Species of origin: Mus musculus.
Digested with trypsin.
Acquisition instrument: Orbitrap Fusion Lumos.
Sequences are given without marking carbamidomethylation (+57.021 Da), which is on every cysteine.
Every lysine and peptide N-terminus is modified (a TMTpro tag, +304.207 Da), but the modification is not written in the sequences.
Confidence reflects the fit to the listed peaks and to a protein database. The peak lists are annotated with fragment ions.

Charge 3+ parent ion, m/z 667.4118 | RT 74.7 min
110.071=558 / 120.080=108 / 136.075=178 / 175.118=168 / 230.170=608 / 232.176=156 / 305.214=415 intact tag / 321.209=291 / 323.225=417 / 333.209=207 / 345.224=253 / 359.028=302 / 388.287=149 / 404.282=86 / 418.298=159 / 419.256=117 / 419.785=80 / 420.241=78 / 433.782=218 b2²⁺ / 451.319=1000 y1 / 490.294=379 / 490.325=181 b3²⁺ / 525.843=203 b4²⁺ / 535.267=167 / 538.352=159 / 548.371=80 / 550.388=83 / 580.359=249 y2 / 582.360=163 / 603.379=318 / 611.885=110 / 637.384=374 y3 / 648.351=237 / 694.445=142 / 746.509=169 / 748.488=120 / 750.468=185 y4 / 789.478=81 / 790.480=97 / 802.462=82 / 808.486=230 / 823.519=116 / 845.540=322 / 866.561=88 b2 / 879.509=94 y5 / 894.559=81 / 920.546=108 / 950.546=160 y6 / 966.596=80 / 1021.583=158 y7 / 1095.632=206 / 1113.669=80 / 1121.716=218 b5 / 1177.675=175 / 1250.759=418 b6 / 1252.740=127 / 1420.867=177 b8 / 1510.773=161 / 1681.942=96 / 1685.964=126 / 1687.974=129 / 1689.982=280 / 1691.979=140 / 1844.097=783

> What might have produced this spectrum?
KEIAAELGEK
Confidence in the match: secure
Probably co-isolated: LYINHNPPPLSK, 3+, precursor 667.73. Ions: 538.352 y2 | 694.445 b3 | 748.488 y4 | 808.486 b4 | 845.540 y5